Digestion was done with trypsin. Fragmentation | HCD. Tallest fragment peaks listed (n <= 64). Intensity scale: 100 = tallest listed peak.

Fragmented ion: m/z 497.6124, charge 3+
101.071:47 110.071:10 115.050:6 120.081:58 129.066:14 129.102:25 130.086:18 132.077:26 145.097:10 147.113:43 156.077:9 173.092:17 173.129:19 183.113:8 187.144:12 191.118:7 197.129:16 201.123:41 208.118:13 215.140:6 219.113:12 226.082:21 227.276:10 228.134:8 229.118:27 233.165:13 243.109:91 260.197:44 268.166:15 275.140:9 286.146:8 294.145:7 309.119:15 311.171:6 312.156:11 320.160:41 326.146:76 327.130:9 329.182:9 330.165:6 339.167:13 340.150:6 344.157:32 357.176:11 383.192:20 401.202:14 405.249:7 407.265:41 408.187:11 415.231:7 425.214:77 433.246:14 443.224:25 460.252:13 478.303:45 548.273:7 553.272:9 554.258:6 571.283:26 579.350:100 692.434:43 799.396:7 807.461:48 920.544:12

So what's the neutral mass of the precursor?
Evaluating 3 × (m/z − 1.00728) gives 1489.815 Da.

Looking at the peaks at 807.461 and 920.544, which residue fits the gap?
Subtraction gives 113.083, which matches the residue mass of leucine or isoleucine (L/I) (113.084).

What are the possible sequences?
NQTVQLDITAFLK [high]

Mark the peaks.
- immonium Q, 101.071
- immonium F, 120.081
- y(1)-H2O+, 129.102
- y(1)-NH3+, 130.086
- TA-CO internal, 145.097
- y(1)+, 147.113
- TA internal, 173.092
- TV-CO internal, 173.129
- TV-H2O internal, 183.113
- IT-CO internal, 187.144
- AF-CO internal, 191.118
- IT-H2O internal, 197.129
- TV internal, 201.123
- IT internal, 215.140
- AF internal, 219.113
- b(2)-NH3+, 226.082
- VQ internal, 228.134
- LD internal, 229.118
- b(2)+, 243.109
- y(2)+, 260.197
- QTV-H2O internal, 311.171
- DIT-H2O internal, 312.156
- TAF internal, 320.160
- b(3)-H2O+, 326.146
- b(3)-NH3+, 327.130
- QTV internal, 329.182
- DIT internal, 330.165
- b(3)+, 344.157
- QLD internal, 357.176
- DITA internal, 401.202
- y(3)+, 407.265
- a(4)+, 415.231
- b(4)-H2O+, 425.214
- ITAF internal, 433.246
- b(4)+, 443.224
- y(4)+, 478.303
- b(5)-H2O+, 553.272
- b(5)-NH3+, 554.258
- b(5)+, 571.283
- y(5)+, 579.350
- y(6)+, 692.434
- b(7)+, 799.396
- y(7)+, 807.461
- y(8)+, 920.544

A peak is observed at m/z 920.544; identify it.
Ion: y(8)+. m/z: 920.544. Corresponds to the last 8 residues (LDITAFLK), charge 1+.

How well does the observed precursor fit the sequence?
Taking 497.6120 as the calculated m/z, the error equals +0.9 ppm.

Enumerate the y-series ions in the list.
y1, y2, y3, y4, y5, y6, y7 and y8.